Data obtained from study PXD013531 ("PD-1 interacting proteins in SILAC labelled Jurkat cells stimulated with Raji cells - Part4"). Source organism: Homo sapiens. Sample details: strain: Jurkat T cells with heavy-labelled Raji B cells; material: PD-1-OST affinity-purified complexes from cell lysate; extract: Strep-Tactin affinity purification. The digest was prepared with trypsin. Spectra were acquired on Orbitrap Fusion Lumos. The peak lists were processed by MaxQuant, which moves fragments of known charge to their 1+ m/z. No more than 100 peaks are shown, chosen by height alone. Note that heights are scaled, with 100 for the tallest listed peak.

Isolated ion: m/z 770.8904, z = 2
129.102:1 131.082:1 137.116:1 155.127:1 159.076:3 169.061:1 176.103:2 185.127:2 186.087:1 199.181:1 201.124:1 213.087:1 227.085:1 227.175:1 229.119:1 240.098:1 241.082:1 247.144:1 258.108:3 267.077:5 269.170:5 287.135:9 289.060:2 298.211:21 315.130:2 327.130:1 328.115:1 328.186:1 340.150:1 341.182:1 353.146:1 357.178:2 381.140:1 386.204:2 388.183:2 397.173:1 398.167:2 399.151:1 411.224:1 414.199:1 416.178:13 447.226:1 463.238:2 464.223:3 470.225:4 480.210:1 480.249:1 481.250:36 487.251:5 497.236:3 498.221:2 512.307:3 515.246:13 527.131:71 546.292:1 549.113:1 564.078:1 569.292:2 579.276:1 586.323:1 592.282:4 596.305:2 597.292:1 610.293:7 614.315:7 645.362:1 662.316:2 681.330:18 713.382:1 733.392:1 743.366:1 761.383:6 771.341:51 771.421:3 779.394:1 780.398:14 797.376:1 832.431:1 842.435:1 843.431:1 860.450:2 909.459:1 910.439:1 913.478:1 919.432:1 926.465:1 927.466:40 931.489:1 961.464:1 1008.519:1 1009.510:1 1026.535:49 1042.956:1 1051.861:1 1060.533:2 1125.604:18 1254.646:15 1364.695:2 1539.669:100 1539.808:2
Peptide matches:
  TGQEVVFVAEPDNK[Label:13C(6)15N(2)] (0.99)
Modifications: a heavy SILAC label on K14; Elemental formula: C61[13C]6H105N15[15N]2O24; Calculated monoisotopic mass: 1539.7660 Da; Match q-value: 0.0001; Taxon: Homo sapiens; Neutral mass: 1539.766 Da; Order taken from the database: T1-G2, P11-D12
Marked peaks:
  131.082 a2
  137.116 y1-H2O
  155.127 y1
  159.076 b2
  186.087 int(GQ)
  201.124 int(EV-CO)
  213.087 int(PD)
  229.119 int(EV)
  240.098 int(QE-H2O)
  247.144 int(VF)
  258.108 int(QE)
  269.170 y2
  287.135 b3
  315.130 int(GQE)
  327.130 int(PDN)
  328.186 int(EVV)
  357.178 int(QEV)
  388.183 a4
  398.167 b4-H2O
  399.151 b4-NH3
  414.199 int(GQEV)
  416.178 b4
  447.226 int(FVAE)
  463.238 y4-H2O
  481.250 y4
  487.251 a5
  497.236 b5-H2O
  498.221 b5-NH3
  515.246 b5
  586.323 a6
  592.282 y5-H2O
  596.305 b6-H2O
  597.292 b6-NH3
  610.293 y5
  614.315 b6
  681.330 y6
  733.392 a7
  743.366 b7-H2O
  761.383 b7
  780.398 y7
  842.435 b8-H2O
  843.431 b8-NH3
  860.450 b8
  909.459 y8-H2O
  910.439 y8-NH3
  913.478 b9-H2O
  927.466 y8
  931.489 b9
  1008.519 y9-H2O
  1009.510 y9-NH3
  1026.535 y9
  1060.533 b10
  1125.604 y10
  1254.646 y11
  1364.695 y12-H2O